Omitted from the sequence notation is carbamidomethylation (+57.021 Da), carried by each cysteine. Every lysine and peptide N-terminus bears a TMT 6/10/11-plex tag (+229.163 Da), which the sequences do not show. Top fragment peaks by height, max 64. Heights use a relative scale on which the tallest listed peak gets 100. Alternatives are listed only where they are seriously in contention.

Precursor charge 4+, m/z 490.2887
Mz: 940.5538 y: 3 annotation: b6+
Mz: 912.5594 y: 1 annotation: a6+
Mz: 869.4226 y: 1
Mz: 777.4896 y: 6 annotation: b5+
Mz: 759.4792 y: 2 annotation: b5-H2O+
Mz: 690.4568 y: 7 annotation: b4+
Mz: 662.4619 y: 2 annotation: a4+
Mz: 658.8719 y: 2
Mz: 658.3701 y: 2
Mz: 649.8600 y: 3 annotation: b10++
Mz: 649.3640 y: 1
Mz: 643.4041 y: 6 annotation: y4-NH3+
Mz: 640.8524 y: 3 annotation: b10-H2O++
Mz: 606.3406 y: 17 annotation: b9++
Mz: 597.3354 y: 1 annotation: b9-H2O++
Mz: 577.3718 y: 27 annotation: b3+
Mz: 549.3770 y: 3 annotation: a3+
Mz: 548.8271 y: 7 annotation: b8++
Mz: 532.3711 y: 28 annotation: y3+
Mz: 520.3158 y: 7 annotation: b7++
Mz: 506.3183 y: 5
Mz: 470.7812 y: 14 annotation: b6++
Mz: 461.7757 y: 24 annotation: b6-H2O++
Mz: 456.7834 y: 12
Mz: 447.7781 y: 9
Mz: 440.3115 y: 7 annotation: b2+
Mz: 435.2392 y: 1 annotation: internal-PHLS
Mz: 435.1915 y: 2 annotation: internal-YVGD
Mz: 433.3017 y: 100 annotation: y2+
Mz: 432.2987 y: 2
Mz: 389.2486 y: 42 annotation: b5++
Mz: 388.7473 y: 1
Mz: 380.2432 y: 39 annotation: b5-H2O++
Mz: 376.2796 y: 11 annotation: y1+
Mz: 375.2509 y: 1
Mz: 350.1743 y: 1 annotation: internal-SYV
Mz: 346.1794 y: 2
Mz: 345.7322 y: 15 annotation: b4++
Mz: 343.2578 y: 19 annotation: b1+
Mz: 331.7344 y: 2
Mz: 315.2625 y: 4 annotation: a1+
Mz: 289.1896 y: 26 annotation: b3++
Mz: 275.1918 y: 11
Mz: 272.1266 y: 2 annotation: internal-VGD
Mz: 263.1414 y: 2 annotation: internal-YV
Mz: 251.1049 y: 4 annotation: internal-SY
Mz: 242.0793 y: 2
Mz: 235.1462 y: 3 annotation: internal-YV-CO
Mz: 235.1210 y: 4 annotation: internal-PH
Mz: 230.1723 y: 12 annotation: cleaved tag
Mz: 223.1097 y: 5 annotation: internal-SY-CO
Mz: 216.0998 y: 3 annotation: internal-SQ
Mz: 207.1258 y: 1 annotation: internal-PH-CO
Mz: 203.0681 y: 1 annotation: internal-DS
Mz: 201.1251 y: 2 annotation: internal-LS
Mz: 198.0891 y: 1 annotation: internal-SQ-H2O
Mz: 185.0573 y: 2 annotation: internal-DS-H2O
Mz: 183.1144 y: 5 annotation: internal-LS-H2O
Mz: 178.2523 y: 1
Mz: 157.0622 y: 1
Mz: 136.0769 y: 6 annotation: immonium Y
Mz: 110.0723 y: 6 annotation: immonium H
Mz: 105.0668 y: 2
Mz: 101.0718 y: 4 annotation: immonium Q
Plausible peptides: {"IPHLSYVGDSQVGK": 0.99}
Modifications: only the fixed ones; Elemental formula: C83[13C]8H146N20[15N]2O25; Theoretical neutral mass: 1957.1039 Da; Precursor error: +11.1 ppm; Matched intensity: 89%; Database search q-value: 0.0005; Neutral mass: 1957.126 Da; Order taken from the database: none

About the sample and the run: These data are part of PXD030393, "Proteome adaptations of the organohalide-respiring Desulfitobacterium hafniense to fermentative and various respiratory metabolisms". Derived from Desulfitobacterium hafniense DCB-2. Conditions of this sample: strain: DCB-2; material: cells; extract: OFF-Gel peptide fraction; fraction: 09. Digestion was done with trypsin. Mass spectrometer Orbitrap Fusion Lumos, fragmentation HCD.